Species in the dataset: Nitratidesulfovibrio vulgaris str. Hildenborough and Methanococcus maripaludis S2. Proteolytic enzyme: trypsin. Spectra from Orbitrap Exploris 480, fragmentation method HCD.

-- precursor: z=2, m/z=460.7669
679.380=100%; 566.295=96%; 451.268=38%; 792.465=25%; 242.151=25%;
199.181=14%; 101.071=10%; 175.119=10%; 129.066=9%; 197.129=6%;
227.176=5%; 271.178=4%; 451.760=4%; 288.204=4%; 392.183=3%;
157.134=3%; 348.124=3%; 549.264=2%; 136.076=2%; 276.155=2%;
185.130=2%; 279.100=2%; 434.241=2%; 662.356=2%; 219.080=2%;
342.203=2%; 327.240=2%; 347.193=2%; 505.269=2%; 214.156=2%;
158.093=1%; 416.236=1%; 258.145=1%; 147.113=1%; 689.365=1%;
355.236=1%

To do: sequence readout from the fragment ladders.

The precursor at m/z 460.7669 with charge 2+ has a neutral mass of 919.519 Da.

The y ladder begins at 19.018 (water plus a proton) and is read from the C-terminus:
y1 175.119: +156.101 = R
y2 288.204: +113.085 = L/I
y3 451.268: +163.064 = Y
y4 566.295: +115.027 = D
y5 679.380: +113.085 = L/I
y6 792.465: +113.085 = L/I
MH+ minus the last y ion: 128.06 = tentatively Q, or A + G, order unknown

The b series is read from the N-terminus and starts from a proton (1.007):
b ion 129.066: +128.059 = tentatively Q, or A + G, order unknown
b ion 242.151: +113.085 = L/I
b ion 355.236: +113.085 = L/I

The steps fix <128.059>LLDYLR, where a mass stands for residues that they leave open. Any L could be I.

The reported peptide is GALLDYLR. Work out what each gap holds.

Gap 128.059 -> GA (128.059)
Whole peptide: calculated 919.513 Da, measured 919.519.

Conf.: 0.99
Fragment annotation: 101.071 [a2], 129.066 [b2], 136.076 [imm(Y)], 157.134 [internal AL-CO], 158.093 [y1-NH3], 175.119 [y1], 185.130 [internal AL], 199.181 [internal LL-CO], 214.156 [a3], 227.176 [internal LL], 242.151 [b3], 271.178 [y2-NH3], 279.100 [internal DY], 288.204 [y2], 327.240 [a4], 342.203 [internal LLD], 355.236 [b4], 392.183 [internal LDY], 434.241 [y3-NH3], 451.268 [y3], 451.760 [parent-H2O²⁺], 505.269 [internal LLDY], 549.264 [y4-NH3], 566.295 [y4], 662.356 [y5-NH3], 679.380 [y5], 792.465 [y6]